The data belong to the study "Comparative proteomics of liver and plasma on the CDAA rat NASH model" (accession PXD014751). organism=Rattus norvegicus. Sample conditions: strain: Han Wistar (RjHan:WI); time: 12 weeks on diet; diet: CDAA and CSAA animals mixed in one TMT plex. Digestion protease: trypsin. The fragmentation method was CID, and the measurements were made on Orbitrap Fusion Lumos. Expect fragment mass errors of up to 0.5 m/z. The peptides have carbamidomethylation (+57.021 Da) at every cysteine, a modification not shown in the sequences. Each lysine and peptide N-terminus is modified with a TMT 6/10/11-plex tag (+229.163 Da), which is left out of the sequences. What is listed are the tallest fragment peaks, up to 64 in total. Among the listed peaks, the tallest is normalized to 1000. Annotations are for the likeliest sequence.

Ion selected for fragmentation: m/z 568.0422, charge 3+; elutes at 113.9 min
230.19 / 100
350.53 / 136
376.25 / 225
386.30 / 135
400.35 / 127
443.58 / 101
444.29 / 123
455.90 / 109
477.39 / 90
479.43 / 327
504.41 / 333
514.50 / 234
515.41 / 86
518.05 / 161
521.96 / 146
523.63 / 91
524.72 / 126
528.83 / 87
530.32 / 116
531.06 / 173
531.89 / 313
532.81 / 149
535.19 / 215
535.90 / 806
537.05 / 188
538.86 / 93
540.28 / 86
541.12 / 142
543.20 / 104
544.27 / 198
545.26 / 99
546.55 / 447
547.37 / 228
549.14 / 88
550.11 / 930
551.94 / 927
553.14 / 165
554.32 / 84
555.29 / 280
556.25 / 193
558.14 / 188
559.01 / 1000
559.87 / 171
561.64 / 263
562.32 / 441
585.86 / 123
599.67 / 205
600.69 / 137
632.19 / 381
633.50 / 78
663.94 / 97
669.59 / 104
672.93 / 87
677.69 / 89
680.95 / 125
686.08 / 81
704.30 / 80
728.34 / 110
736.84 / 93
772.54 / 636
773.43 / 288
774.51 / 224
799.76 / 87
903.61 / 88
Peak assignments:
376.25,y1+
479.43,b5++
504.41,y2+
535.90,b6++
562.32,precursor-H2O+++
632.19,y3+
663.94,b8++
903.61,y6+
Candidates, best first:
  KLVSAIQQK	0.99
Modified residues: only the fixed ones
Chemical formula: C69[13C]12H143N16[15N]3O19
Precursor error: -4.3 ppm
Matched intensity: 19%
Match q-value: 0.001
Protein's organism: Rattus norvegicus
Precursor neutral mass: 1701.105 Da